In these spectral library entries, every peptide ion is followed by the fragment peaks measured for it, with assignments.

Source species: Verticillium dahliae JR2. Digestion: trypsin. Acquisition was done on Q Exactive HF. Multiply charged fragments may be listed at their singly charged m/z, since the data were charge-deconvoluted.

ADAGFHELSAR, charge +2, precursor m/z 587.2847
84.045:57 "E-H2O immonium"
84.081:256
86.097:412 "L/I immonium"
101.071:91
110.072:195 "H immonium"
120.081:113 "F immonium"
129.102:454
130.087:72
132.081:72
136.076:60
147.113:105
158.093:57 "y1-NH3"
159.077:75 "a2"
159.092:404
169.134:107
170.060:366
175.119:408 "y1"
185.093:57
187.071:134 "b2"
197.129:98
199.180:70
200.139:58
204.114:98
230.114:64 "a3"
244.093:72 "internal DAG"
244.165:253
288.202:74
298.118:87
304.162:57
315.134:81
328.188:94
329.189:104
333.188:125 "y3"
425.261:163
434.204:56
446.273:228 "y4"
477.232:58
485.245:70 "y9-H2O++"
507.749:59
538.345:101
571.805:173
575.314:400 "y5"
577.808:208
634.344:115
712.372:1000 "y6"
731.385:183
732.382:233
802.424:90
815.453:104
859.418:204
859.445:127 "y7"
888.474:74
916.462:326 "y8"
943.507:69
970.445:113
975.509:168
987.482:77
987.501:595 "y9"
1043.517:114
1046.542:136
1102.527:105 "y10"
1137.585:126
1143.589:73
1155.591:284
Confidence: 99%

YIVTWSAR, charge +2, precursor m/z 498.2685
70.066:158
72.081:185 "V immonium"
74.061:86 "T immonium"
84.045:96
84.081:82
86.097:757 "L/I immonium"
86.103:27
88.040:23
91.055:15
101.071:67
102.055:51
110.072:59
113.072:18
115.087:16
120.081:311
129.066:15
129.102:173
136.076:748 "Y immonium"
143.118:89
147.112:73
155.082:59
158.093:51 "y1-NH3"
159.077:23 "internal SA"
159.092:68 "W immonium"
169.133:15
173.128:52 "internal VT-CO"
175.119:240 "y1"
176.107:20
185.164:48
187.144:48
197.129:18
199.107:19
199.180:26
201.123:59 "internal VT"
215.139:27
223.192:53
227.102:21
246.157:20 "y2"
249.160:1000 "a2"
253.164:16
256.129:58
260.140:25 "y4++"
260.196:21
277.155:308 "b2"
288.136:15 "internal TW"
305.371:15
316.162:47 "y3-NH3"
329.192:61
333.189:81 "y3"
338.183:16
384.223:23
476.266:16
480.255:26
502.245:16 "y4-NH3"
519.268:144 "y4"
567.289:62
620.314:462 "y5"
684.371:20
701.376:41 "y6-H2O"
702.360:16 "y6-NH3"
706.349:44
719.384:955 "y6"
813.409:48
832.461:51 "y7"
Confidence: 99%